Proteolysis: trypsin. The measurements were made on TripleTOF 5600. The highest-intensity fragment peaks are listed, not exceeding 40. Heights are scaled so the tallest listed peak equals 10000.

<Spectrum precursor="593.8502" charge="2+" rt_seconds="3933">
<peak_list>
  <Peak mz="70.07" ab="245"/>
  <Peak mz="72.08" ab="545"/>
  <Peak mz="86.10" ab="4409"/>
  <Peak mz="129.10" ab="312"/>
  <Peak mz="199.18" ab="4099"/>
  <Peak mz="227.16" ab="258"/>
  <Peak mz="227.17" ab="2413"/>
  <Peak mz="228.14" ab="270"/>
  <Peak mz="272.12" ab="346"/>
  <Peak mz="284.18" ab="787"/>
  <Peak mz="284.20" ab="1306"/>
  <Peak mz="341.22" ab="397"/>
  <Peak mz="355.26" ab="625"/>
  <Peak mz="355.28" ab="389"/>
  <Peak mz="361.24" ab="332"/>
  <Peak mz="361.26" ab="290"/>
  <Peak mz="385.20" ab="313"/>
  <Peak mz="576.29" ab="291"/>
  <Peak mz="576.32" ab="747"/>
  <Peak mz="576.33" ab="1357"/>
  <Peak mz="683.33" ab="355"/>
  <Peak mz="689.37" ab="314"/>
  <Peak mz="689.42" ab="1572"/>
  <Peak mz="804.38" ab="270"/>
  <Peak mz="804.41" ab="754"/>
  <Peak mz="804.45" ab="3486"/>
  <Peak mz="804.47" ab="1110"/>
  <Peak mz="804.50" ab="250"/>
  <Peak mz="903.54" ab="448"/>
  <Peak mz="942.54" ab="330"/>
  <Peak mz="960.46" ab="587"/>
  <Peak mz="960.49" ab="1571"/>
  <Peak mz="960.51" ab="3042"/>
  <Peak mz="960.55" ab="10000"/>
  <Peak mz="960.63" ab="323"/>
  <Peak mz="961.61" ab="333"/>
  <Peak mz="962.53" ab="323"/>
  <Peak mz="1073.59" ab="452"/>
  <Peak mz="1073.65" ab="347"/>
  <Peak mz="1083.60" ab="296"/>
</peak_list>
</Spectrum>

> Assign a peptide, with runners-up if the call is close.
1. LIGVDLGGTTIK, probability 99%

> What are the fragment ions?
72.08 V immonium, 86.10 L/I immonium, 129.10 y1-18, 199.18 a2, 227.17 b2, 228.14 internal-LGG, 284.20 b3, 361.24 y3, 576.33 y6, 689.42 y7, 804.45 y8, 903.54 y9, 942.54 y10-18, 960.55 y10, 1073.65 y11